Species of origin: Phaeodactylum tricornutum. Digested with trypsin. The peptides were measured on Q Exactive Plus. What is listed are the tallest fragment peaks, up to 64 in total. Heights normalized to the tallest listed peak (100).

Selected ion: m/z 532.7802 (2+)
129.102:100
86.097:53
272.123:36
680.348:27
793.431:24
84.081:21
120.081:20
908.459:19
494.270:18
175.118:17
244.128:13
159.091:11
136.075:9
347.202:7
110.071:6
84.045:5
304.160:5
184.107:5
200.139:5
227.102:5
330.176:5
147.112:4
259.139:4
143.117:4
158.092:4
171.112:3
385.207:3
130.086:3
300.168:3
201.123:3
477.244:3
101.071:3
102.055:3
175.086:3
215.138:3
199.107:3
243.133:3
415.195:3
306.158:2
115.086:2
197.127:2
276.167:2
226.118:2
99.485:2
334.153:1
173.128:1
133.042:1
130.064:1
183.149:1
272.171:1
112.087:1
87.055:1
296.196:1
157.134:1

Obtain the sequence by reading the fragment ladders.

The neutral mass of the precursor (m/z 532.7802, 2+) is 1063.546 Da.

y series, C-terminal residue first, counted from water plus a proton (19.018):
y1 175.118: +156.100 = R
y2 276.167: +101.049 = T
y3 347.202: +71.035 = A
y4 494.270: +147.068 = F
y5 680.348: +186.078 = W
y6 793.431: +113.083 = L/I
y7 908.459: +115.028 = D
Step from the final y ion to the whole peptide (MH+): 156.09 = V with the terminal +57.02

b series from the N-terminal end, starting value H+ (1.007):
b2 272.123: +271.116 = a mass that would fit D + R
b3 385.207: +113.084 = L/I

This spectrum was matched to (+57.02)-VDLWFATR, which has a computed mass of 1063.545 Da. These steps cannot tell L from I.

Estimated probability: 0.85
Peak labels: 86.10 Imm-L/I, 112.09 Imm-R-17, 120.08 Imm-F, 129.10 a1, 158.09 y1-17, 159.09 Imm-W, 175.12 y1, 244.13 a2, 259.14 y2-17, 272.12 b2, 276.17 y2, 300.17 LW internal, 306.16 WF-28 internal, 330.18 y3-17, 334.15 WF internal, 347.20 y3, 385.21 b3, 415.20 DLW internal, 477.24 y4-17, 494.27 y4, 680.35 y5, 793.43 y6, 908.46 y7